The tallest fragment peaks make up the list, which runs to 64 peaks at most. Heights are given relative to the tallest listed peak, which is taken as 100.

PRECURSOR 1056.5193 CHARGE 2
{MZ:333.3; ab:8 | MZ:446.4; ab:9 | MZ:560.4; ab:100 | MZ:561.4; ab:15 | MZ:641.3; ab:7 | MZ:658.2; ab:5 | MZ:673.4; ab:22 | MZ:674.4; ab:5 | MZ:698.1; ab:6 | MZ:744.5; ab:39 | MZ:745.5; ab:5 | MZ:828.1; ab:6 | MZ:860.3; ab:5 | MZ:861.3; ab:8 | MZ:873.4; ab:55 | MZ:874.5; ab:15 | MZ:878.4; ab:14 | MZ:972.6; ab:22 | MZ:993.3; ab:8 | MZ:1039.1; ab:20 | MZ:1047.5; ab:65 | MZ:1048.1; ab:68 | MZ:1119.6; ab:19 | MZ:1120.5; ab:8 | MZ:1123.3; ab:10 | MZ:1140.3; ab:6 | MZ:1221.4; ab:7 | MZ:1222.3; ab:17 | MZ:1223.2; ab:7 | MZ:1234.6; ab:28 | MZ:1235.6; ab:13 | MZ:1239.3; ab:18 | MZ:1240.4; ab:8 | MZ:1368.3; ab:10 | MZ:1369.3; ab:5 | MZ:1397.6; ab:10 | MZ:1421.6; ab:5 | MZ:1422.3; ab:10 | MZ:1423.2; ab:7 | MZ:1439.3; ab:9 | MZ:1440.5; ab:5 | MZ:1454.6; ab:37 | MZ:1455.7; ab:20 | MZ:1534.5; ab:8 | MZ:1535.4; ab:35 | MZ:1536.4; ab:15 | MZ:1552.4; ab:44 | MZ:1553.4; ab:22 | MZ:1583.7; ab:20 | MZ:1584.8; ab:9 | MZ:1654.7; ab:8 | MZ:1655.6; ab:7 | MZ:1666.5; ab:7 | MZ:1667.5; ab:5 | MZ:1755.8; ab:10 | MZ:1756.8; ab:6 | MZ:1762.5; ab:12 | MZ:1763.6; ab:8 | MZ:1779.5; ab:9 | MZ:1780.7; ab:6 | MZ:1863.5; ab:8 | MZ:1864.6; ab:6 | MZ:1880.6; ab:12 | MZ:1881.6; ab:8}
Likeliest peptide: QDITAEGYDFVEAINLTGR (confidence 99%)
Modifications: none | Elemental formula: C92H142N24O33 | Explained intensity: 75% | Bonds covered: 14 of 18 | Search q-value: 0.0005 | Protein match: Listeria/Bacterioides repeat-containing protein (SAMN02745229_03511, A0A1M6DFM6) | Residues: 835-853 | Protein's organism: Butyrivibrio fibrisolvens | Measured neutral mass: 2111.024 Da | Stretches of unproven order: Q1-I3, T17-R19
Annotated peaks: y3 at 333.3, y4 at 446.4, y5 at 560.4, y5 M+1 at 561.4, b6-NH3 at 641.3, b6 at 658.2, y6 at 673.4, y6 M+1 at 674.4, b7-NH3 at 698.1, y7 at 744.5, y7 M+1 at 745.5, y15(2+) at 828.1, b8-H2O at 860.3, b8-NH3 at 861.3, y8 at 873.4, y8 M+1 at 874.5, b8 at 878.4, y9 at 972.6, b9 at 993.3, p-H2O(2+) at 1047.5, y10 at 1119.6, y10 M+1 at 1120.5, b10-NH3 at 1123.3, b10 at 1140.3, b11-H2O at 1221.4, y11 at 1234.6, y11 M+1 at 1235.6, b11 at 1239.3, b11 M+1 at 1240.4, y12 at 1397.6, b13-H2O at 1421.6, b13 at 1439.3, b13 M+1 at 1440.5, y13 at 1454.6, y13 M+1 at 1455.7, b14-H2O at 1534.5, b14 at 1552.4, b14 M+1 at 1553.4, y14 at 1583.7, y14 M+1 at 1584.8, y15 at 1654.7, y15 M+1 at 1655.6, b15 at 1666.5, b15 M+1 at 1667.5, y16 at 1755.8, y16 M+1 at 1756.8

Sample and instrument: Sample details: medium: YCFA medium. Cleaved with trypsin. Fragmented using CID. Expect fragment mass errors of up to 0.5 m/z.